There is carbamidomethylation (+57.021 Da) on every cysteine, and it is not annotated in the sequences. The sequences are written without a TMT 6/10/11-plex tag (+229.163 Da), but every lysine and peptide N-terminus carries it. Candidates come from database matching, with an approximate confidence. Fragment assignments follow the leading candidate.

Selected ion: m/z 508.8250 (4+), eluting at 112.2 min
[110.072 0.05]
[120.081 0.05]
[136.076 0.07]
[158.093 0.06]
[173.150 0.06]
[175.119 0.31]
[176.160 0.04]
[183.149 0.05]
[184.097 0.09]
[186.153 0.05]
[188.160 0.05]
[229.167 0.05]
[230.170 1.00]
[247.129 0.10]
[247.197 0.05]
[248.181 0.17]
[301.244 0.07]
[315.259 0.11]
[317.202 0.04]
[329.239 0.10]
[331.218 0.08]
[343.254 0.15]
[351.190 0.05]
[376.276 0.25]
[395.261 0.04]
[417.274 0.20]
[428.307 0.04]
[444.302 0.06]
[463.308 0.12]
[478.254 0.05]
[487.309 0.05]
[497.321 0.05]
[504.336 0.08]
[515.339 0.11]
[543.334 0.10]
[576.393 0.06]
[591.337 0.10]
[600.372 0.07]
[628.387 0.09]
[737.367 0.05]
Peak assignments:
y1: 175.12
y5^2: 417.27
y9^3: 497.32
b1: 329.24
b2: 428.31
b3: 543.33
b7^2: 600.37
y1-NH3: 158.09
a1: 301.24
a3: 515.34
whole tag: 230.17
Putative peptide: VVDALKDTTVKR
Confidence: probable
Formula: C82[13C]12H165N20[15N]3O25
Mass error: +2.4 ppm
Matched intensity: 48%
Measured neutral mass: 2031.271 Da

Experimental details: Species sampled: Emiliania huxleyi. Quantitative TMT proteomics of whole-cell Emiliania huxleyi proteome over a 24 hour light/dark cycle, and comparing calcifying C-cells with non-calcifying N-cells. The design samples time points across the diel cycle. Proteins were cut into peptides with trypsin. Which instrument and fragmentation? Q Exactive HF and HCD.